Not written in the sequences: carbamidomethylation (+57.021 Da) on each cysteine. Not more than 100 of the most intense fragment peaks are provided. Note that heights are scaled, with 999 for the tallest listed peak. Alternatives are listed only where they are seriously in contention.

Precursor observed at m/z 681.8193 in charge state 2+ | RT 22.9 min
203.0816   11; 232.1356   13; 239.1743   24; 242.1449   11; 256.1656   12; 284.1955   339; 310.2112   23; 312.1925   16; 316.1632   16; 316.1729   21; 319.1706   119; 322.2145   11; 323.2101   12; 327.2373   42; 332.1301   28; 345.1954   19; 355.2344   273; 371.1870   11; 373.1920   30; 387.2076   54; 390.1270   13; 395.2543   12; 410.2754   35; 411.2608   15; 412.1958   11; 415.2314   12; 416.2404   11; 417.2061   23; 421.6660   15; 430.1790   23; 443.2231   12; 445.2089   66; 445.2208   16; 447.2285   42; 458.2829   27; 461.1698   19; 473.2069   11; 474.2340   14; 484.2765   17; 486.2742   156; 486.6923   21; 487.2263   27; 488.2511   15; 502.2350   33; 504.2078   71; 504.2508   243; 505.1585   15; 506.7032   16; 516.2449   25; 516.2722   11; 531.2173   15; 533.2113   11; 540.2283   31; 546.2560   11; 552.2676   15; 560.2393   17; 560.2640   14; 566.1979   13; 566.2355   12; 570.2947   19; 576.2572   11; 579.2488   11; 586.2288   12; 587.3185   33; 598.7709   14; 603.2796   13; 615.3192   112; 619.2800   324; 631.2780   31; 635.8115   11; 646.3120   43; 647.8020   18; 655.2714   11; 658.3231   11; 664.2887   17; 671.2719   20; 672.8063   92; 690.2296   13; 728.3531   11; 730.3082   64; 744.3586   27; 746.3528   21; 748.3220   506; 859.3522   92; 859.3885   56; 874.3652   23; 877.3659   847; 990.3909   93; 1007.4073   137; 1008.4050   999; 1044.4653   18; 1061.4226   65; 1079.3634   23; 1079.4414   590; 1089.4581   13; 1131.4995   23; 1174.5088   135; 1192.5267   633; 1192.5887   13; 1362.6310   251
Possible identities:
- AVLAMEEDGQSGR, 99%
Mods: none
Calculated monoisotopic mass: 1361.6245 Da
Mass error: -0.4 ppm
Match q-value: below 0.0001
From protein: 3-deoxy-manno-octulosonate cytidylyltransferase (CCNA_03029, A0A0H3CB80)
Protein positions: 146-158
Taxon: Caulobacter vibrioides
Measured neutral mass: 1361.624 Da
Stretches of unproven order: A1-V2, G12-R13
Annotated peaks: b3+ = 284.20, y3+ = 319.17, a4+ = 327.24, internal AME = 332.13, b4+ = 355.23, y8-H2O++ = 430.18, internal LAME = 445.21, y4+ = 447.23, a5+ = 458.28, internal AMEE = 461.17, b5+ = 486.27, y5-NH3+ = 487.23, y5+ = 504.25, internal MEED = 505.16, y10-H2O++ = 531.22, y10++ = 540.23, a6+ = 587.32, b6+ = 615.32, y6+ = 619.28, y7-H2O+ = 730.31, b7+ = 744.36, y7+ = 748.32, y8-H2O+ = 859.35, b8+ = 859.39, y8+ = 877.37, y9-H2O+ = 990.39, y9+ = 1008.41, b10+ = 1044.47, y10-H2O+ = 1061.42, y10+ = 1079.44, b11+ = 1131.50, y11-H2O+ = 1174.51, y11+ = 1192.53, p+ = 1362.63

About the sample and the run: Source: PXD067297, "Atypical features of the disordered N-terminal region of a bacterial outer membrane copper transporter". Organism: Caulobacter vibrioides NA1000. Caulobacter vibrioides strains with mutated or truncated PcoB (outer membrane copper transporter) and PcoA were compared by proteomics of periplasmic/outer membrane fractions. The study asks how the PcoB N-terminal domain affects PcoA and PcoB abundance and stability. Experimental condition: strain: NA1000; medium: PYE. enzyme=trypsin. Instrument of acquisition: timsTOF Pro.